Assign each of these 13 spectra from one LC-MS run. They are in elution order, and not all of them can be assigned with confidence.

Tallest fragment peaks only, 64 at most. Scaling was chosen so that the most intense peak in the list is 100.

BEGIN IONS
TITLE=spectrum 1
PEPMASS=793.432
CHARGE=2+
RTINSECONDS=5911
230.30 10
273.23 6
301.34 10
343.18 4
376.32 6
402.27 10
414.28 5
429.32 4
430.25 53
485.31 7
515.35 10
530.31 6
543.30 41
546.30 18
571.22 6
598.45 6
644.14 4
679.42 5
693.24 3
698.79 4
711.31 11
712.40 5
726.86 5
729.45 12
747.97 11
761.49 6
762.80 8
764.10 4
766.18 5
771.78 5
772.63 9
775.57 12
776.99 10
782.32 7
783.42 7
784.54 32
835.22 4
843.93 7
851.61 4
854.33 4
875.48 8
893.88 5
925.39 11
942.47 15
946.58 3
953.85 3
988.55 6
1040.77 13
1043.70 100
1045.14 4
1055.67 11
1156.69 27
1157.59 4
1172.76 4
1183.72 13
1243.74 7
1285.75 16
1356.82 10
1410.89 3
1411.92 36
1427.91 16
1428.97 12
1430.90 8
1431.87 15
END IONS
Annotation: 875.48 [y7+], 946.58 [y8+], 1043.70 [y9+], 1156.69 [y10+], 1285.75 [y11+], 301.34 [b1+], 430.25 [b2+], 543.30 [b3+], 711.31 [b5+], 942.47 [b7+], 1055.67 [b8+], 1183.72 [b9+], 1411.92 [b11+], 402.27 [a2+], 515.35 [a3+], 784.54 [parent-H2O++], 712.40 [b5+ isotope], 1157.59 [y10+ isotope]
Rank 1: (tmt)-AQ(deam)LPAAC(cam)IQIDR [firm]
Calculated monoisotopic mass: 1584.8497 Da
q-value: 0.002

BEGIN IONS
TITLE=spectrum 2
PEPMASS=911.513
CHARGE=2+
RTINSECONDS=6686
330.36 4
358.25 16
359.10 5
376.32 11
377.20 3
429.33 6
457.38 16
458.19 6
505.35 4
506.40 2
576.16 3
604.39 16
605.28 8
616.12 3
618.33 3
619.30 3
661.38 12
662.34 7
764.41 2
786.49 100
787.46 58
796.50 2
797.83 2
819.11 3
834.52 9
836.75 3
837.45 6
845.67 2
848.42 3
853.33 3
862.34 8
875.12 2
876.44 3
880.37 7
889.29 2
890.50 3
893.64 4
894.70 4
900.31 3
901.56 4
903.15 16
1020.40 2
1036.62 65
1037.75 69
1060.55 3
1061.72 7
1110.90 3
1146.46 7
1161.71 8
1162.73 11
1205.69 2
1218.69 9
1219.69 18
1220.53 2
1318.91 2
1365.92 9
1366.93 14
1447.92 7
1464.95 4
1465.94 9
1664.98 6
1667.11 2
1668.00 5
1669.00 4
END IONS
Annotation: 376.32 [y1+], 505.35 [y2+], 618.33 [y3+], 786.49 [y5+], 901.56 [y6+], 1161.71 [y8+], 1218.69 [y9+], 1365.92 [y10+], 1464.95 [y11+], 358.25 [b1+], 457.38 [b2+], 604.39 [b3+], 661.38 [b4+], 1036.62 [b7+], 330.36 [a1+], 429.33 [a2+], 893.64 [a6+], 359.10 [b1+ isotope], 377.20 [y1+ isotope], 458.19 [b2+ isotope], 605.28 [b3+ isotope], 662.34 [b4+ isotope], 787.46 [y5+ isotope]
Rank 1: (tmt)-QVFGPYDPALEK(tmt) [firm]
Calculated monoisotopic mass: 1821.0078 Da
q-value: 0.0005

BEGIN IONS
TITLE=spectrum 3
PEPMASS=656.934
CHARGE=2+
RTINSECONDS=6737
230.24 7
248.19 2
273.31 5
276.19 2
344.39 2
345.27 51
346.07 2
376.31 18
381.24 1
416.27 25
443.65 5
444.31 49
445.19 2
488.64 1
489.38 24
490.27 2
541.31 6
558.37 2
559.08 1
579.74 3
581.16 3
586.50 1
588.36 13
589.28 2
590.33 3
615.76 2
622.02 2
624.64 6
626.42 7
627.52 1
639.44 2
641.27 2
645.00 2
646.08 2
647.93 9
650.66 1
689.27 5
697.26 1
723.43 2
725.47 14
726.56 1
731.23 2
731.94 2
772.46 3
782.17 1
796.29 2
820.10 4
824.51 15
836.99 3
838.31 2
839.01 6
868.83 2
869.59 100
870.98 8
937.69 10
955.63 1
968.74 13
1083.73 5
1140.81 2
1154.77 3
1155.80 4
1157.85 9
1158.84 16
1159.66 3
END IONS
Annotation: 376.31 [y1+], 489.38 [y2+], 588.36 [y3+], 772.46 [y5+], 869.59 [y6+], 968.74 [y7+], 345.27 [b1+], 444.31 [b2+], 541.31 [b3+], 725.47 [b5+], 824.51 [b6+], 937.69 [b7+], 416.27 [a2+], 626.42 [a4+], 647.93 [parent-H2O++], 445.19 [b2+ isotope], 490.27 [y2+ isotope], 589.28 [y3+ isotope], 726.56 [b5+ isotope]
Rank 1: (tmt)-N(deam)VPLAVLK(tmt) [firm]
Calculated monoisotopic mass: 1311.8532 Da
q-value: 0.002

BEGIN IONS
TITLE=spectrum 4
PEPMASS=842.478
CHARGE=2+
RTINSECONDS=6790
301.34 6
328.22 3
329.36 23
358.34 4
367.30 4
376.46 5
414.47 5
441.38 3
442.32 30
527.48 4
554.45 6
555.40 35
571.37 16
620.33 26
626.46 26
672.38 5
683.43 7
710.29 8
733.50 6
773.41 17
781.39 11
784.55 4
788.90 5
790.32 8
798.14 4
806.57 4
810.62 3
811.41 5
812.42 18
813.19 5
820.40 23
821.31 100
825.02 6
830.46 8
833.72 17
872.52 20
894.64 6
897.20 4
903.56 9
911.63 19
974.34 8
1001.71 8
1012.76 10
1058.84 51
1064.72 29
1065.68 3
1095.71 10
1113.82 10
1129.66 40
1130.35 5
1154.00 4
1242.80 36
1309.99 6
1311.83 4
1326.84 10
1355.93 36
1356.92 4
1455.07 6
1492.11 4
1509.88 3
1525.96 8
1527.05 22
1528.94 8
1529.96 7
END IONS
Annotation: 376.46 [y1+], 710.29 [y4+], 781.39 [y5+], 894.64 [y6+], 1064.72 [y8+], 1326.84 [y10+], 620.33 [b3+], 790.32 [b5+], 903.56 [b6+], 773.41 [b5-NH3+], 833.72 [parent-H2O++], 1065.68 [y8+ isotope]
Rank 1: (tmt)-QFDGLLAGYNK(tmt) [fair]

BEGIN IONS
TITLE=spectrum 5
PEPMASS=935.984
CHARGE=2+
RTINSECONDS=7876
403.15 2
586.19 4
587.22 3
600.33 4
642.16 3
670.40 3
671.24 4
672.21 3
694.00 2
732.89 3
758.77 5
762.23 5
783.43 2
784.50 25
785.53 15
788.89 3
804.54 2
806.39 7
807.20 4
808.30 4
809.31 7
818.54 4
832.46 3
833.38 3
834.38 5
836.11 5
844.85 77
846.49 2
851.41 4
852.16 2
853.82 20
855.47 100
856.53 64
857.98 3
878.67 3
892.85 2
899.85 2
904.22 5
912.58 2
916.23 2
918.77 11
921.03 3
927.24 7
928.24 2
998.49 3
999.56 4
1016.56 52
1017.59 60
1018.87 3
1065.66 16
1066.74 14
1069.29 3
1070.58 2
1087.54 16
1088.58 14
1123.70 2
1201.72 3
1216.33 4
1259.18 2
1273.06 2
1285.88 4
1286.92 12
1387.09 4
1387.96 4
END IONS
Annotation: 586.19 [y5+], 806.39 [y7+], 1016.56 [y9+], 1087.54 [y10+], 600.33 [b3+], 784.50 [b5+], 855.47 [b6+], 1065.66 [b8+], 1285.88 [b10+], 998.49 [y9-H2O+], 785.53 [b5+ isotope], 807.20 [y7+ isotope], 856.53 [b6+ isotope], 1088.58 [y10+ isotope]
Rank 1: (tmt)-QNQALAPIGYTM(ox)TAF [firm]
Calculated monoisotopic mass: 1869.9498 Da
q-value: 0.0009

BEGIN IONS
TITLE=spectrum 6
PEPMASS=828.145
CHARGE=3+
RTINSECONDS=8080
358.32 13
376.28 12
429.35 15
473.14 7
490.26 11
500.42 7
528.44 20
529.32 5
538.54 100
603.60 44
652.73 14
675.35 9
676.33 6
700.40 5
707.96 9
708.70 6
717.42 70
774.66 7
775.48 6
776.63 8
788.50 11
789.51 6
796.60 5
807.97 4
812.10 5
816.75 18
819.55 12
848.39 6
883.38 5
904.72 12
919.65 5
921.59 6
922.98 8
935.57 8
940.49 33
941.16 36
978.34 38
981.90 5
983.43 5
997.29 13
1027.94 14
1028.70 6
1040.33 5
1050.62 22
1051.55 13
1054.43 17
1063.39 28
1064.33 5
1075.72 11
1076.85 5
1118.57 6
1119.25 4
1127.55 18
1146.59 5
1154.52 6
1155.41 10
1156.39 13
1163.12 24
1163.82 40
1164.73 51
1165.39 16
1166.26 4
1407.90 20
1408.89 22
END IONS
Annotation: 376.28 [y1+], 490.26 [y2+], 1075.72 [y5+], 538.54 [y5++], 717.42 [y8++], 774.66 [y9++], 904.72 [y11++], 978.34 [y12++], 1027.94 [y13++], 1063.39 [y14++], 358.32 [b1+], 429.35 [b2+], 528.44 [b3+], 675.35 [b4+], 788.50 [b5+], 935.57 [b6+], 1050.62 [b7+], 1407.90 [b10+], 883.38 [b11++], 940.49 [b12++], 997.29 [b13++], 707.96 [y8-H2O++], 500.42 [a3+], 603.60 [y3+ or y11+++], 652.73 [y7++ or y12+++], 1054.43 [b14++ or y14-H2O++], 529.32 [b3+ isotope], 789.51 [b5+ isotope], 1051.55 [b7+ isotope], 1076.85 [y5+ isotope]
Rank 1: (tmt)-QAVFLFDQ(deam)LDK(tmt)DINK(tmt) [good]
Calculated monoisotopic mass: 2481.4088 Da
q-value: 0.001

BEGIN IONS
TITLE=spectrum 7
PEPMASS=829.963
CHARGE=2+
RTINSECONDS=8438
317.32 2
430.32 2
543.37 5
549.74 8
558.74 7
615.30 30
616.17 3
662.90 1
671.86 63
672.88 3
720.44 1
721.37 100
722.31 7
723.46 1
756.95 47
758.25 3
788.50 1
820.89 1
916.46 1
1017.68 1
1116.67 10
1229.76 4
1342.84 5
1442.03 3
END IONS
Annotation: 430.32 [y4+], 788.50 [b5+], 916.46 [b6+], 1017.68 [b7+], 1116.67 [b8+], 1229.76 [b9+], 1442.03 [b11+]
Rank 1: (tmt)-SQDDIQTVLLVAQ [good]; or (tmt)-QSDDIQTVLLVAQ [speculative]
The order of two neighbouring residues is in doubt.
Calculated monoisotopic mass: 1657.9090 Da
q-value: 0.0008

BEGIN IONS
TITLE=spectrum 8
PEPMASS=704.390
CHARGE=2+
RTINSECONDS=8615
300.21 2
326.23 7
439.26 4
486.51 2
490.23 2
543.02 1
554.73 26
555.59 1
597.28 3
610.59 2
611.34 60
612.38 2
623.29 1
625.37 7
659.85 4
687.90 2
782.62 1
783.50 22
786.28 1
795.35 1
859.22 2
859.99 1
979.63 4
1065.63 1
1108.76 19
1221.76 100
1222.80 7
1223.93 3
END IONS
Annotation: 300.21 [y3+], 625.37 [y6+], 783.50 [b4+], 979.63 [b6+], 1108.76 [b7+], 1221.76 [b8+], 1222.80 [b8+ isotope]
Rank 1: (tmt)-YYNIPVEIPA [good]
Calculated monoisotopic mass: 1406.7649 Da
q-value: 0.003

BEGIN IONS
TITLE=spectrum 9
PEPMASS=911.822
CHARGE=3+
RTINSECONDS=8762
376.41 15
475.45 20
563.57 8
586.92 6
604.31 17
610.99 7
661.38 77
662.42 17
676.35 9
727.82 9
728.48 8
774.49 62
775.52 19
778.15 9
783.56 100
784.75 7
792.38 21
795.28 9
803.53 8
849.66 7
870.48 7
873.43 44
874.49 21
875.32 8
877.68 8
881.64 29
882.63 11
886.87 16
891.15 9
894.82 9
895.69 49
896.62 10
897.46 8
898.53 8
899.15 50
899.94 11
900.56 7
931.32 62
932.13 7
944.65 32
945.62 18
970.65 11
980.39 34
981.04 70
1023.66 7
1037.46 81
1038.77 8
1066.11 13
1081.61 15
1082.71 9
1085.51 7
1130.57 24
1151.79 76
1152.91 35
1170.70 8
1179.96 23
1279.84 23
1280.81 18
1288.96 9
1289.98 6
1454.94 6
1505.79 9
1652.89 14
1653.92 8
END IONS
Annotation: 376.41 [y1+], 475.45 [y2+], 604.31 [y3+], 661.38 [y4+], 774.49 [y5+], 873.43 [y6+], 944.65 [y7+], 1081.61 [y8+], 1454.94 [y11+], 727.82 [y11++], 792.38 [y12++], 849.66 [y13++], 899.15 [y14++], 563.57 [b2+], 676.35 [b3+], 1151.79 [b7+], 1279.84 [b8+], 1505.79 [b10+], 1652.89 [b11+], 895.69 [b12++], 931.32 [b13++], 980.39 [b14++], 1037.46 [b15++], 1179.96 [b18++], 1170.70 [b18-H2O++], 662.42 [y4+ isotope], 775.52 [y5+ isotope], 874.49 [y6+ isotope], 945.62 [y7+ isotope], 1082.71 [y8+ isotope], 1152.91 [b7+ isotope], 1280.81 [b8+ isotope], 1653.92 [b11+ isotope]
Rank 1: (tmt)-WFLTC(cam)VN(deam)QPEFHAVLGEVK(tmt) [fair]; or (tmt)-WFLTC(cam)VNQ(deam)PEFHAVLGEVK(tmt) [speculative]
The doubt is over which residue is modified.

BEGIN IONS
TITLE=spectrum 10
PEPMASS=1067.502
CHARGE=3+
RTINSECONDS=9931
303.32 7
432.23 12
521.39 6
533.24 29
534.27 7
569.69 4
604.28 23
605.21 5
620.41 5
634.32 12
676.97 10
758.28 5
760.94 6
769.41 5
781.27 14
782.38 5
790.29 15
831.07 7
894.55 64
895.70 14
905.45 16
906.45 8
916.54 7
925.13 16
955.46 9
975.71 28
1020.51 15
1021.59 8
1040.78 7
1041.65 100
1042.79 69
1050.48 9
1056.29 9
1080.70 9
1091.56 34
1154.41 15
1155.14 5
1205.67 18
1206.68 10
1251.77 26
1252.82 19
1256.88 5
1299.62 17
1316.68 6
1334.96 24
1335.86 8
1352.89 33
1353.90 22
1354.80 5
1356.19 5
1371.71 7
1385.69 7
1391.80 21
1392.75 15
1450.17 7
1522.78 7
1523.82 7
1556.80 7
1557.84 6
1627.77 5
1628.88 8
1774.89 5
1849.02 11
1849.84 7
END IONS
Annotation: 303.32 [y2+], 533.24 [y4+], 604.28 [y5+], 790.29 [y6+], 905.45 [y7+], 1020.51 [y8+], 1091.56 [y9+], 1205.67 [y10+], 1391.80 [y12+], 1522.78 [y13+], 975.71 [y18++], 1080.70 [y20++], 1154.41 [y21++], 634.32 [b4+], 781.27 [b5+], 894.55 [b6+], 1041.65 [b7+], 1251.77 [b9+], 1352.89 [b10+], 676.97 [b10++], 1316.68 [y11-H2O+], 831.07 [b14-H2O++], 432.23 [y3+ or b2+], 925.13 [y17++ or b16-H2O++], 1849.02 [y17+ or b16-H2O+], 534.27 [y4+ isotope], 605.21 [y5+ isotope], 782.38 [b5+ isotope], 895.70 [b6+ isotope], 906.45 [y7+ isotope], 1021.59 [y8+ isotope], 1042.79 [b7+ isotope], 1206.68 [y10+ isotope], 1252.82 [b9+ isotope], 1353.90 [b10+ isotope], 1392.75 [y12+ isotope], 1523.82 [y13+ isotope]
Rank 1: (tmt)-SDMAFIFPITPASAMGENADDWATEQR [firm]
Calculated monoisotopic mass: 3199.4793 Da
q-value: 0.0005

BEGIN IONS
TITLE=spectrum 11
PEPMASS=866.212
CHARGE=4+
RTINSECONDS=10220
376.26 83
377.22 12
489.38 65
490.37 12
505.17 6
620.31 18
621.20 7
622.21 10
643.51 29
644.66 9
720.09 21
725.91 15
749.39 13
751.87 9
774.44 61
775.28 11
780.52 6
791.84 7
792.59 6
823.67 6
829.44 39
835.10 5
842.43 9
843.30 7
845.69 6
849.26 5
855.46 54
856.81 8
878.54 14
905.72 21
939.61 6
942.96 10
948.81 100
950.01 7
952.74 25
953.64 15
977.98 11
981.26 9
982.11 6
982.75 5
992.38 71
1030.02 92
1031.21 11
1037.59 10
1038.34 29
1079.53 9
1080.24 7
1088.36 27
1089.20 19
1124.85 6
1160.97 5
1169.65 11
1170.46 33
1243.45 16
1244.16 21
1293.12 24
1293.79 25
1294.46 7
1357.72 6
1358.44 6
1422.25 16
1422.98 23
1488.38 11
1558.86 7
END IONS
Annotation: 376.26 [y1+], 489.38 [y2+], 620.31 [y3+], 749.39 [y4+], 878.54 [y5+], 1124.85 [y7+], 1558.86 [y11+], 643.51 [b10++], 791.84 [b13++], 842.43 [b14++], 952.74 [b16++], 981.26 [b17++], 1037.59 [b18++], 1088.36 [b19++], 1169.65 [b20++], 1243.45 [b21++], 1293.12 [b22++], 377.22 [y1+ isotope], 490.37 [y2+ isotope], 621.20 [y3+ isotope]
Rank 1: (tmt)-GQTWGGSLIRPEATGYGLTYFVQ(deam)EMLK(tmt) [firm]
Calculated monoisotopic mass: 3460.8107 Da
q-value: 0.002

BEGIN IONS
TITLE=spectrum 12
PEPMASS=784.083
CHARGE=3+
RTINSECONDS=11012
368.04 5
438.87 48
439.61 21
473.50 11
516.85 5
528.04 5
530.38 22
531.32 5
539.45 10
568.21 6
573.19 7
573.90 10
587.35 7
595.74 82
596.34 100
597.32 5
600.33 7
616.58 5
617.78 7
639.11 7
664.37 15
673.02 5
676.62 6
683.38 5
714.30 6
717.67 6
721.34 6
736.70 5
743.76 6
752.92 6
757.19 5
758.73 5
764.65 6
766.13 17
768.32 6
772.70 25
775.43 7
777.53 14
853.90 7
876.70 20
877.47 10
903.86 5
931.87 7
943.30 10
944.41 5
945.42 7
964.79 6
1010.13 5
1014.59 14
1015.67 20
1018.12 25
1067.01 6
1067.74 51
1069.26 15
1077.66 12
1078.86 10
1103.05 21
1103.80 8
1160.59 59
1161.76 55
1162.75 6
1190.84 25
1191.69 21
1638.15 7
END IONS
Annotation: 600.33 [y6+], 714.30 [y7+], 1160.59 [y11+], 664.37 [b4+], 777.53 [b5+], 438.87 [b6++], 1077.66 [b8+], 539.45 [b8++], 1190.84 [b9+], 1103.05 [b19++], 768.32 [y8-NH3+], 1078.86 [b8+ isotope], 1191.69 [b9+ isotope]
Rank 1: (tmt)-LYSALVSNIPFMANPDAVAQ [good]
Calculated monoisotopic mass: 2349.2242 Da
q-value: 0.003

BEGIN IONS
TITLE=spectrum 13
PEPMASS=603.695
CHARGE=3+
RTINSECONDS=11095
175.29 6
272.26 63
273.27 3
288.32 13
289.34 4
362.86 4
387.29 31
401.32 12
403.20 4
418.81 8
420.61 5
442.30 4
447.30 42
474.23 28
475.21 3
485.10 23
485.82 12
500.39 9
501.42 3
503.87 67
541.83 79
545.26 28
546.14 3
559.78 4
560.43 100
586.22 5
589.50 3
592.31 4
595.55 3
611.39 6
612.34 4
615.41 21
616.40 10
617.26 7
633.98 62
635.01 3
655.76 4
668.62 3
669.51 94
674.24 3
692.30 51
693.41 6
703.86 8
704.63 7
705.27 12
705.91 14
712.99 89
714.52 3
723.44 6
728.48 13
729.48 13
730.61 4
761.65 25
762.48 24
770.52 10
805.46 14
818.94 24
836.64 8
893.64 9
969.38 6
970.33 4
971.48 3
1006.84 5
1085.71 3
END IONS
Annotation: 175.29 [y1+], 288.32 [y2+], 401.32 [y3+], 500.39 [y4+], 615.41 [y5+], 728.48 [y6+], 485.82 [y8++], 1085.71 [y9+], 611.39 [b4+], 485.10 [b7++], 705.27 [b11++], 761.65 [b12++], 501.42 [y4+ isotope], 616.40 [y5+ isotope]
Rank 1: (tmt)-APVNIDQ(deam)LIDVILR [fair]; or (tmt)-APVN(deam)IDQLIDVILR [speculative]
The doubt is over which residue is modified.

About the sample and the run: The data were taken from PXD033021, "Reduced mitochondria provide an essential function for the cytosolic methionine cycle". Organism: Paratrimastix pyriformis. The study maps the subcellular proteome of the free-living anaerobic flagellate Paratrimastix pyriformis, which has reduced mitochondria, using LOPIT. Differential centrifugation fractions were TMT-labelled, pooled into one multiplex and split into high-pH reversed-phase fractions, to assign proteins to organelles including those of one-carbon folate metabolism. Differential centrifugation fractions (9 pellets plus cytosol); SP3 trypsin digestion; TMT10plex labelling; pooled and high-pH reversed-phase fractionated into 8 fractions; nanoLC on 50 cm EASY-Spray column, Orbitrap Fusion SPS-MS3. Sample conditions: material: cells; tmt channels: differential centrifugation subcellular fractions (LOPIT). Cleaved with trypsin. Recorded with CID fragmentation (instrument: Orbitrap Fusion). Low-resolution MS/MS; allow 0.5 m/z on fragment masses.